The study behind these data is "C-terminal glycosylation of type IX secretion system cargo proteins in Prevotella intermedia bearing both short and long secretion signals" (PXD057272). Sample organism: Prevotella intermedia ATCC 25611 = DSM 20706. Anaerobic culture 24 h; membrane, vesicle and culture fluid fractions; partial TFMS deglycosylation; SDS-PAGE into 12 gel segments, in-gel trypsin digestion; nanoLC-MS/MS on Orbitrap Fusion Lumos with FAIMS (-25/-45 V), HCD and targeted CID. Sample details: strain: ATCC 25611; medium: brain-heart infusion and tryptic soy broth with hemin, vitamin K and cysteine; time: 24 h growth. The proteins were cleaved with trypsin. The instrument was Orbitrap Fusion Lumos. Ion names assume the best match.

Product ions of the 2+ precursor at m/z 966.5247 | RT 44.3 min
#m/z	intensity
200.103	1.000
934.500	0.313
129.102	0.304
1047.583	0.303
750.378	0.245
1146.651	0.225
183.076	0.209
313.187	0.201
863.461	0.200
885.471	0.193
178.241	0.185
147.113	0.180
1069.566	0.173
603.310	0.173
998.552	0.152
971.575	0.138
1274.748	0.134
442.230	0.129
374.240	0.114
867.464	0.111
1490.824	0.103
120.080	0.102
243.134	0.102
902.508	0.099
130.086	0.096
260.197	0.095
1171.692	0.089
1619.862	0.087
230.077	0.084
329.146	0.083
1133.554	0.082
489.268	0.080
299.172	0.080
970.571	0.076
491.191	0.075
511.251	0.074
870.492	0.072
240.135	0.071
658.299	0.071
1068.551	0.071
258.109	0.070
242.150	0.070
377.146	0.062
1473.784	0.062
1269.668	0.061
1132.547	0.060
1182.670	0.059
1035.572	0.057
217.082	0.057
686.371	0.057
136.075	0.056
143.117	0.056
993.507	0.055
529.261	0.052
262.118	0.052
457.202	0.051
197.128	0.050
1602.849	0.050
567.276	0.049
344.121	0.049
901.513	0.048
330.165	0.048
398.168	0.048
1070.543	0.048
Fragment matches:
m/z 147.11: y1 +K
m/z 260.20: y2 +I
m/z 374.24: y3 +N
m/z 489.27: y4 +D
m/z 603.31: y5 +N
m/z 750.38: y6 +F
m/z 863.46: y7 +L
m/z 934.50: y8 +A
m/z 1047.58: y9 +L
m/z 1146.65: y10 +V
m/z 1274.75: y11 +K
m/z 1490.82: y13 +SE
m/z 1619.86: y14 +E
m/z 200.10: b2 +AQ
m/z 313.19: b3 +I
m/z 442.23: b4 +E
m/z 529.26: b5 +S
m/z 658.30: b6 +E
m/z 885.47: b8 +KV
m/z 998.55: b9 +L
m/z 1182.67: b11 +AL
m/z 129.10: y1-H2O
m/z 130.09: y1-NH3
m/z 1473.78: y13-NH3
m/z 1602.85: y14-NH3
m/z 183.08: b2-NH3
m/z 511.25: b5-H2O
m/z 867.46: b8-H2O
m/z 217.08: int ES
m/z 230.08: int ND
m/z 242.15: int QI
m/z 243.13: int IE
m/z 262.12: int FN
m/z 330.17: int IES
m/z 344.12: int NDN
m/z 377.15: int FND
m/z 457.20: int NDNI
m/z 491.19: int FNDN
m/z 120.08: Imm-F
First choice: AQIESEKVLALFNDNIK, very strong
Mods: none; Intensity explained: 75%; Protein: S-adenosylmethionine synthase (metK, A0A1P8JIW5); Location: 230-246